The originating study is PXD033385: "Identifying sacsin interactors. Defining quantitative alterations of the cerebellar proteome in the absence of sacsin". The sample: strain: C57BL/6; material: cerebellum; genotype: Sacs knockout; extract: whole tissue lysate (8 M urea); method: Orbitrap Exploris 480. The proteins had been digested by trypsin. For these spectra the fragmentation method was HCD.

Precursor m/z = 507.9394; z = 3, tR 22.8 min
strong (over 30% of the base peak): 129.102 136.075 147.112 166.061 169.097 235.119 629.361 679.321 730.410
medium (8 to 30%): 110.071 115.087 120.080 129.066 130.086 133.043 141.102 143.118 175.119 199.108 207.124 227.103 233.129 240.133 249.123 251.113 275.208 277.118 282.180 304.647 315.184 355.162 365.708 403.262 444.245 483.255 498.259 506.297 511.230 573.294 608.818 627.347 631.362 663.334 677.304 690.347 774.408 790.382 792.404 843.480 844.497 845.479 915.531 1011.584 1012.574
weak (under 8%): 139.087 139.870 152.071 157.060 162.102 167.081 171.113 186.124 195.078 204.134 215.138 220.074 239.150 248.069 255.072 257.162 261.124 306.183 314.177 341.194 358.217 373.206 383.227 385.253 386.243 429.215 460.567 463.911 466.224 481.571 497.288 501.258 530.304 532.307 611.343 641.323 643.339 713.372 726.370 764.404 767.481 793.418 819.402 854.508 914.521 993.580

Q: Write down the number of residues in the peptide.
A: Residues: 13.

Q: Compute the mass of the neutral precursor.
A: Multiplying (m/z − 1.00728) by 3 gives a neutral mass of 1520.796 Da.

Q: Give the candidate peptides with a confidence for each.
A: SYPYPALTPEQKK
Confidence: strong
Other possibilities: none in contention

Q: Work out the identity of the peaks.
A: y1-H2O at 129.102; y1-NH3 at 130.086; immonium Y at 136.075; y1 at 147.112; y2 at 275.208; internal PAL at 282.180; y5-H2O²⁺ at 306.183; y5²⁺ at 315.184; internal PEQ at 355.162; y6²⁺ at 365.708; internal PALT at 383.227; y3-H2O at 385.253; y3-NH3 at 386.243; y3 at 403.262; internal PYPA at 429.215; internal PEQK at 483.255; y9-H2O²⁺ at 497.288; y9²⁺ at 506.297; y4 at 532.307; y5-H2O at 611.343; y11-H2O²⁺ at 627.347; y5 at 629.361; b6 at 679.321; y6-NH3 at 713.372; y6 at 730.410; b7 at 792.404; y7 at 843.480; y8 at 914.521; y9-H2O at 993.580; y9 at 1011.584